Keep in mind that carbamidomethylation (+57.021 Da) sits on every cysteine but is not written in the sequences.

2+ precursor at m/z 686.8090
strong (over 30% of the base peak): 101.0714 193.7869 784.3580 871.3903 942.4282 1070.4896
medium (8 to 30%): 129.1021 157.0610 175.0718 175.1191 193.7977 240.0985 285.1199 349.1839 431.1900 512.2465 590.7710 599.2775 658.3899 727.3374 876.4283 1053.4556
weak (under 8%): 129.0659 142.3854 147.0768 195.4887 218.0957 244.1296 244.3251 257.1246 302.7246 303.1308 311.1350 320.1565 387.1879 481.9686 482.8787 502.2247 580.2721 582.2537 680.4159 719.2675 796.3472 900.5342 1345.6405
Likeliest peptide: SSQQASGQSYSSR [high, 99%]
Modified residues: none | Share of listed intensity explained: 72% | Backbone bonds with an ion: 10 of 12 | Protein: Keratin, type I cytoskeletal 16 (KRT16, P08779) | Residues: 429-441 | Precursor neutral mass: 1371.603 Da
Fragment ions: y1 +R = 175.1191, y3 +SS = 349.1839, y4 +Y = 512.2465, y5 +S = 599.2775, y6 +Q = 727.3374, y7 +G = 784.3580, y8 +S = 871.3903, y9 +A = 942.4282, y10 +Q = 1070.4896, b2 +SS = 175.0718, b3 +Q = 303.1308, b4 +Q = 431.1900, b5 +A = 502.2247, y5-17 = 582.2537, y10-17 = 1053.4556, y11-18^2+ = 590.7710, b2-18 = 157.0610, b3-18 = 285.1199, a2 = 147.0768, QQ internal = 257.1246, imm(Q) = 101.0714

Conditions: Species of origin: Homo sapiens. The sample: material: saliva; clinical group: healthy; fraction: 8. Ions fragmented via HCD.